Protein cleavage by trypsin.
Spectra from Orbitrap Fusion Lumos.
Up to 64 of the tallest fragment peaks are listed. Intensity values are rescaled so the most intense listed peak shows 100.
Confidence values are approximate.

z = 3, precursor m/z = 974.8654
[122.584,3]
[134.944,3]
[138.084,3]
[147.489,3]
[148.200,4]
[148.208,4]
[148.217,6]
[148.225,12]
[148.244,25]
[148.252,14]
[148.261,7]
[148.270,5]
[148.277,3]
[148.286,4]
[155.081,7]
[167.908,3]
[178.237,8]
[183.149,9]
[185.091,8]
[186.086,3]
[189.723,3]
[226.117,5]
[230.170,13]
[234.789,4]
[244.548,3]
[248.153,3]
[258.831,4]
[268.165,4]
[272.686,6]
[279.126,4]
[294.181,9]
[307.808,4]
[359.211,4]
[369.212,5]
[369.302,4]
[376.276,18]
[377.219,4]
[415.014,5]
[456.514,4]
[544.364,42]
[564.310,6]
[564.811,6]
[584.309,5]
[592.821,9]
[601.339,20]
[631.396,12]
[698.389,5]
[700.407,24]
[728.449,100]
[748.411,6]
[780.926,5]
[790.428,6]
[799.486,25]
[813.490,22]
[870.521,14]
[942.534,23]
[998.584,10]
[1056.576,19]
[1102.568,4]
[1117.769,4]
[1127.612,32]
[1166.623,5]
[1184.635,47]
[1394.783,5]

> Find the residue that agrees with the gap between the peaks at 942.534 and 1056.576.
That is a gap of 114.042, so it matches asparagine (N) (residue mass 114.043).

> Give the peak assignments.
y1 = 376.276 | y3 = 544.364 | y3++ = 272.686 | y4 = 631.396 | y5 = 728.449 | y6 = 799.486 | y7 = 870.521 | y9 = 998.584 | y10++ = 564.310 | y11++ = 592.821 | b1 = 359.211 | b3 = 601.339 | b4 = 700.407 | b5 = 813.490 | b6 = 942.534 | b7 = 1056.576 | b8 = 1127.612 | b9 = 1184.635 | y11-NH3++ = 584.309 | b9-H2O = 1166.623 | int GP = 155.081 | int PS = 185.091 | int NA = 186.086 | int AGP = 226.117 | int GPL = 268.165 | int GPLT = 369.212 | cleaved tag = 230.170 | y10++ iso1 = 564.811

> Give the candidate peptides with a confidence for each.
{"[TMT6plex]-EIEVLENAGPLTTAAGEGAAAPSPAK[TMT6plex]": "99%"}

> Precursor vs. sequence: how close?
Error -0.3 ppm vs. calculated m/z 974.8657.

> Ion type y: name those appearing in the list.
y1, y3, y4, y5, y6, y7, y9, y10 and y11.